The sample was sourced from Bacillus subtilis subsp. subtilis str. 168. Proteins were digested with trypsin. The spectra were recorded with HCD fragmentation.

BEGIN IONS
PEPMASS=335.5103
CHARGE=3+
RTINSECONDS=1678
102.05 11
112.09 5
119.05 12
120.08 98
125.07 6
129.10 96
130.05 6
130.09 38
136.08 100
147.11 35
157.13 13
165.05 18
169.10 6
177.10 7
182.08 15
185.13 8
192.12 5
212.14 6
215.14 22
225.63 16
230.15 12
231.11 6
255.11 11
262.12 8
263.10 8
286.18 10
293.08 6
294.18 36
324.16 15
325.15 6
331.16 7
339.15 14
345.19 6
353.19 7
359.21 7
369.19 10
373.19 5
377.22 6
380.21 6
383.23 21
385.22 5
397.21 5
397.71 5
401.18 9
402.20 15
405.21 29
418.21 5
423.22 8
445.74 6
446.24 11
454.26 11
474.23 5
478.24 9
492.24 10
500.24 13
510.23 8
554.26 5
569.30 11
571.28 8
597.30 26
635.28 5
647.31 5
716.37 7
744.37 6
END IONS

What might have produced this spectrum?
1. NPDRVEFK: 99%

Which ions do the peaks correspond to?
ion	m/z
Imm-E	102.05
Imm-R-NH3	112.09
Imm-F	120.08
y(1)-H2O	129.10
y(1)-NH3	130.09
y(1)	147.11
y(2)	294.18
PDR internal	369.19
RVE internal	385.22
y(6)++	397.21
y(3)-H2O	405.21
y(3)	423.22
y(7)++	445.74
DRVE internal	500.24
PDRVE internal	597.30
PDRVEF internal	744.37

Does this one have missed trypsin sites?
n = 1; after R4.

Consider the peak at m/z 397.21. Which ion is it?
Identity of m/z 397.21: y(6)++ - the last 6 residues (DRVEFK), charge 2+.